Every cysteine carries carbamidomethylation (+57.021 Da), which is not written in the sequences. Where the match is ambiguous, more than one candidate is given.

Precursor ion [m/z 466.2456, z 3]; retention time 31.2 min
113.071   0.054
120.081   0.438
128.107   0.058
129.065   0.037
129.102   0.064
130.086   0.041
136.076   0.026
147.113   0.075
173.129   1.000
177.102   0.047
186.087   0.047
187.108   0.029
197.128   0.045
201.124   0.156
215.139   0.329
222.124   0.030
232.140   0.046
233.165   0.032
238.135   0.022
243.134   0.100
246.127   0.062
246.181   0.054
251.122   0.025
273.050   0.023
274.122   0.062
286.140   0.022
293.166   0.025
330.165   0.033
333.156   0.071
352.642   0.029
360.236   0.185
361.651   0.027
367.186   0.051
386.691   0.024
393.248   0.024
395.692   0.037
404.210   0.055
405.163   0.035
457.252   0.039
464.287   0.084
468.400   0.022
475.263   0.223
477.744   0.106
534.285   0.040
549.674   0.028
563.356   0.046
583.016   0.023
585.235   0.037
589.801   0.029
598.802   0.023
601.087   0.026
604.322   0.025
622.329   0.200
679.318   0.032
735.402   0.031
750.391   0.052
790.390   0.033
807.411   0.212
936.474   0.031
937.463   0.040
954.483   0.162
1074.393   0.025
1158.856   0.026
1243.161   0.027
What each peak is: 120.081 -> immonium F; 129.102 -> y1-H2O+; 130.086 -> y1-NH3+; 147.113 -> y1+; 173.129 -> a2+; 186.087 -> int. GQ; 201.124 -> b2+; 215.139 -> int. IE-CO; 238.135 -> y4++; 243.134 -> int. IE; 330.165 -> b3+; 333.156 -> int. FGQ; 360.236 -> y3+; 367.186 -> y6-NH3++; 395.692 -> y7-NH3++; 404.210 -> y7++; 457.252 -> y4-H2O+; 475.263 -> y4+; 477.744 -> y8++; 534.285 -> y9++; 589.801 -> y10-H2O++; 598.802 -> y10++; 622.329 -> y5+; 750.391 -> y6+; 790.390 -> y7-NH3+; 807.411 -> y7+; 954.483 -> y8+
Best candidate: SIEIFGQFN(+0.98)GRK
Reliability: confident
Chemical formula: C63H97N17O19
Theoretical neutral mass: 1395.7147 Da
Matched intensity: 74%
Backbone bonds with an ion: 9 of 11
Measured neutral mass: 1395.715 Da
Residues the ladder does not order: S1-I2, G10-R11

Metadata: The protein sample was treated with trypsin for digestion. Which instrument? Q Exactive.